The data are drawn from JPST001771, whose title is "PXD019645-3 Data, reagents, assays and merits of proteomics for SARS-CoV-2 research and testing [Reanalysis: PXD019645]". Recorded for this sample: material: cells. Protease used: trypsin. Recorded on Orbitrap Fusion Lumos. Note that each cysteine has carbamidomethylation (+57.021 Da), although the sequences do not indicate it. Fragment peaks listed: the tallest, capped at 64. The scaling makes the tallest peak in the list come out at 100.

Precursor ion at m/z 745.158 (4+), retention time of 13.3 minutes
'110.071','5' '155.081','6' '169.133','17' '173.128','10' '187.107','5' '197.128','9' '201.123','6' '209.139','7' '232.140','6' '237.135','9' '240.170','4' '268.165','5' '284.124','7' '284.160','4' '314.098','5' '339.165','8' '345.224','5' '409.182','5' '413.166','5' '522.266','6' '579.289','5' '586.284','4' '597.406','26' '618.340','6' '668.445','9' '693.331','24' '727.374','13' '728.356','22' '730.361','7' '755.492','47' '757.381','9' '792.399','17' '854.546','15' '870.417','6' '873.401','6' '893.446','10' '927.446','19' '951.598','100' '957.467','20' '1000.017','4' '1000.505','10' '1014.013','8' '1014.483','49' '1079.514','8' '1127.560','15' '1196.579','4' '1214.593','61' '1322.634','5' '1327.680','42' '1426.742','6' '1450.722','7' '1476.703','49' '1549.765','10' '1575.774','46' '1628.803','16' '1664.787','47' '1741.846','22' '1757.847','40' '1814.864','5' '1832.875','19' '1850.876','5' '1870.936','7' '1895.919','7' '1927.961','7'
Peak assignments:
597.41  y5
668.45  y6
854.55  y8
951.60  y9
730.36  b6
1476.70  b13
1575.77  b14
957.47  b18²⁺
1014.01  b19²⁺
1741.85  b16-H2O
1895.92  b18-H2O
268.17  internal-PGL
284.16  internal-VPS
339.17  internal-PSPG
Peptide call: CSTKPRPPPGPWDVPSPGLPVSAPILVR
Probability correct: 0.90
Calculated mass: 2976.6008 Da | Share of listed intensity explained: 33% | Bond coverage: 8 of 27 | Neutral mass: 2976.603 Da | Stretches of unproven order: C1-R6, P7-D13, P15-G18, V21-S22, P24-R28